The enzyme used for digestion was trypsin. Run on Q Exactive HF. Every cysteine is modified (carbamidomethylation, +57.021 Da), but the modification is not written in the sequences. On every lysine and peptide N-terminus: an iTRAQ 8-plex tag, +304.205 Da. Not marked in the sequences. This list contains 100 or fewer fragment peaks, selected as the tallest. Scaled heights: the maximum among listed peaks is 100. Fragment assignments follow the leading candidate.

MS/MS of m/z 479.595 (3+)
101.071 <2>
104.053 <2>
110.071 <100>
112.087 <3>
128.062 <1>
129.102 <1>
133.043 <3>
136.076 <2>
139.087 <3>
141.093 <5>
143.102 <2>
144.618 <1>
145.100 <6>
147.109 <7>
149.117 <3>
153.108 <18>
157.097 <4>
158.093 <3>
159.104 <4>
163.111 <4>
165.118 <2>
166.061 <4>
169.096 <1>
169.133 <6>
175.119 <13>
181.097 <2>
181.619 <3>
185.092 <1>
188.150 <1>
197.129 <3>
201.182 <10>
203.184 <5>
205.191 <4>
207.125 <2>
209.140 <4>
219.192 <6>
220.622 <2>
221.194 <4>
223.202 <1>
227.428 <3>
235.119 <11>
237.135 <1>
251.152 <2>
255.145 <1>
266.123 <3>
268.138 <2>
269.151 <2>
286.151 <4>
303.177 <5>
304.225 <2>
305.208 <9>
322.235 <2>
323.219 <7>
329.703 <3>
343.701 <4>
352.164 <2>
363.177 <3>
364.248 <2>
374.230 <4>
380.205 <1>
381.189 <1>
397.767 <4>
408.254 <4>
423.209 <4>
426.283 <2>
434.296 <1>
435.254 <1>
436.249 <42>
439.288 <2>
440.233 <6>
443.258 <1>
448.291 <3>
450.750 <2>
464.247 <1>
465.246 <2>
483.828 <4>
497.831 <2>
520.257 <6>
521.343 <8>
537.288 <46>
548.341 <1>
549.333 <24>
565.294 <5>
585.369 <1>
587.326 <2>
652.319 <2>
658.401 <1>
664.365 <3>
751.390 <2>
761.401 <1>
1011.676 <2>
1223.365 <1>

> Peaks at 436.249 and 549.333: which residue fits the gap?
The gap equals 113.084 and corresponds to leucine or isoleucine (L/I), which has a residue mass of 113.084.

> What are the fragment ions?
175.119: y1+, 303.177: y2+, 440.233: y3+, 220.622: y3++, 537.288: y4+, 269.151: y4++, 652.319: y5+, 751.390: y6+, 436.249: b1+, 549.333: b2+, 343.701: b3++, 450.750: b5++, 158.093: y1-NH3+, 286.151: y2-NH3+, 423.209: y3-NH3+, 520.257: y4-NH3+, 408.254: a1+, 521.343: a2+, 658.401: a3+, 207.125: PH-CO internal, 209.140: HV-CO internal, 235.119: PH internal, 237.135: HV internal, 251.152: LH internal, 266.123: HQ internal, 352.164: HVD internal, 363.177: PHQ internal, 465.246: LHVD internal, 101.071: immonium Q, 104.053: immonium M, 110.071: immonium H, 112.087: immonium R-NH3

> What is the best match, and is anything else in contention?
MLHVDPHQR
Probability: 0.99